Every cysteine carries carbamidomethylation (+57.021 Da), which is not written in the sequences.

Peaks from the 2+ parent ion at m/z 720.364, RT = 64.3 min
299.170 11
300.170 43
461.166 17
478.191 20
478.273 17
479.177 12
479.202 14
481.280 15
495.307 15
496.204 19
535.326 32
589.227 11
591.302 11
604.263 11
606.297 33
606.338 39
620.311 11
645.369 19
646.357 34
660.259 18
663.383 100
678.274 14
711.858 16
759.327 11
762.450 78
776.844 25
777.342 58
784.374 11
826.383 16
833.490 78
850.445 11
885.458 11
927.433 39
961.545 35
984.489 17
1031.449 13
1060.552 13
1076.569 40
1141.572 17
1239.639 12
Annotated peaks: 299.170 -> QAV internal | 461.166 -> b4-H2O | 478.191 -> AYDQ internal | 479.177 -> b4 | 481.280 -> y8^2 | 535.326 -> y4 | 589.227 -> b5-H2O | 646.357 -> y5-NH3 | 660.259 -> b6-H2O | 663.383 -> y5 | 678.274 -> b6 | 711.858 -> prec-NH3^2 | 759.327 -> b7-H2O | 762.450 -> y6 | 777.342 -> b7 | 833.490 -> y7 | 961.545 -> y8 | 1076.569 -> y9 | 1239.639 -> y10
Hits:
1. EAYDQAVQQFLK [confident, 99%]
PTMs: none
Monoisotopic mass: 1438.7092 Da
Explained intensity: 60%
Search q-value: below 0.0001
Order not shown by the fragments: E1-A2, Q9-K12

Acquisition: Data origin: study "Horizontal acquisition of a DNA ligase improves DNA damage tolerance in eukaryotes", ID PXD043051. Biological source: Adineta vaga. Digested with trypsin. The instrument was timsTOF Pro.